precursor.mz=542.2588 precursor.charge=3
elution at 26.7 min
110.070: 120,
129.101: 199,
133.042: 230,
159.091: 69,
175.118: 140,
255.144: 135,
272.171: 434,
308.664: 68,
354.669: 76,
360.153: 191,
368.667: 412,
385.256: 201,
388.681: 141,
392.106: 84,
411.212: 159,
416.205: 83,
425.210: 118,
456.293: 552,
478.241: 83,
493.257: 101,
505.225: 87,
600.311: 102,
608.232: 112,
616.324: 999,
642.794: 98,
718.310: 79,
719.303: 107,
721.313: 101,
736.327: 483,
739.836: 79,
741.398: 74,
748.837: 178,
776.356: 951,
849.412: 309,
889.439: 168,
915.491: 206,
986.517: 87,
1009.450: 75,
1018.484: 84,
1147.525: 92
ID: KPDHEEIC(+57.02)C(+57.02)AIPR
Confidence: 99%
Matched intensity: 87%
Source protein: Splicing factor 3b, subunit 3, putative (TGME49_230960, A0A125YIG4)
Location: 261-273
Order taken from the database: P2-D3
Assigned peaks:
616.324,y5
776.356,y6
456.293,y4
736.327,b6
272.171,y2
368.667,b6++
849.412,b7
133.042,imm C(cam)
385.256,y3
360.153,b6-NH3++
748.837,y12++
889.439,y7
388.681,y6++
175.118,y1
255.144,y2-NH3
110.070,imm H
425.210,b7++
608.232,internal PDHEE
719.303,b6-NH3
721.313,internal PDHEEI
642.794,y10++
1147.525,y9
505.225,b8++
392.106,internal C(+57.02)C(+57.02)A
1018.484,y8
416.205,b7-H2O++
478.241,b4
739.836,y12-H2O++
718.310,b6-H2O
1009.450,b8
308.664,y5++

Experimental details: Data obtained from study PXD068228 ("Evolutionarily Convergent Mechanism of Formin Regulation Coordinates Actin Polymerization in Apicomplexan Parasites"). Material from Toxoplasma gondii ME49 was analysed. Sample details: strain: ME49; extract: in-gel tryptic digest. Enzymatic digestion was performed using trypsin. Spectrometer: Orbitrap Eclipse.